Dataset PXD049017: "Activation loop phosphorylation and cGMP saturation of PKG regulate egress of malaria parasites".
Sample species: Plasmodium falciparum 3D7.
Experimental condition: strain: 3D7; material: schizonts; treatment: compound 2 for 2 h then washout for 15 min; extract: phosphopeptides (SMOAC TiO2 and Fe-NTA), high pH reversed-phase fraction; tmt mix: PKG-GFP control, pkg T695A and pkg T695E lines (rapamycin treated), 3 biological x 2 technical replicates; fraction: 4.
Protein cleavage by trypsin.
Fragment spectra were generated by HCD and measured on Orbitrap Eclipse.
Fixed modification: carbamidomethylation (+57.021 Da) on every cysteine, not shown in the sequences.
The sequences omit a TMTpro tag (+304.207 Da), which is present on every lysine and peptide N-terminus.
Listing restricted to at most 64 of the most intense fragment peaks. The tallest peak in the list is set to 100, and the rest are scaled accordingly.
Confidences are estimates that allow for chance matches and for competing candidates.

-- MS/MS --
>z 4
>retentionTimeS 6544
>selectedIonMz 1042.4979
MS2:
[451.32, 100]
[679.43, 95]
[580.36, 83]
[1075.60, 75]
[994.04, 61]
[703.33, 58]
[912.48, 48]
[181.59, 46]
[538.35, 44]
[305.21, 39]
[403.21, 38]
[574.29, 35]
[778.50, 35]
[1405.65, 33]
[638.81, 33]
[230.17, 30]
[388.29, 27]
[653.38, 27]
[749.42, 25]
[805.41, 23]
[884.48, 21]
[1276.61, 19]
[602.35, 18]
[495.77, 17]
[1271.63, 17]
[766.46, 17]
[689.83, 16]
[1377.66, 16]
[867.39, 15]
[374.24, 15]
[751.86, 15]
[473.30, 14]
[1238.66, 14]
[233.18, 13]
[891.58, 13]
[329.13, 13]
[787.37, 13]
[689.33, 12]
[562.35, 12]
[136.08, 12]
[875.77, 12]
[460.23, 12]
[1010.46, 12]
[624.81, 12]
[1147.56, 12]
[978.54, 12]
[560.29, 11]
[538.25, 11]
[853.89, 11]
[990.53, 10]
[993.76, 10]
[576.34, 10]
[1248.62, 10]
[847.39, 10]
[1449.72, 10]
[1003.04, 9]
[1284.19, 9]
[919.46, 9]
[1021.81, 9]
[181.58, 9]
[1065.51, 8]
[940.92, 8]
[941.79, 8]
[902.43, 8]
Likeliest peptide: RDNDNVEEEPACFLKDT(+79.97)T(+79.97)DEELVVEK
Chance of being right: 0.99
Molecular formula: C153[13C]21H281N37[15N]6O67P2S
Monoisotopic mass: 4165.9626 Da
Error: -0.0 ppm
Share of listed intensity explained: 51%
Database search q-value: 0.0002
Protein's organism: Plasmodium falciparum
Precursor neutral mass: 4165.962 Da
Residues the ladder does not order: R1-D2, N3-D4, V6-E7, L14-E21
Identified fragments:
305.21	whole tag
329.13	internal PAC
403.21	b4++
451.32	y1
460.23	b5++
562.35	y2-H2O
574.29	b7++
576.34	b2
580.36	y2
638.81	b8++
679.43	y3
703.33	b9++
751.86	b10++
778.50	y4
787.37	b11++
805.41	b4
867.39	b12++
891.58	y5
902.43	b5-NH3
919.46	b5
940.92	b13++
1147.56	b7
1248.62	y15-H3PO4++
1276.61	b8
1377.66	a9
1405.65	b9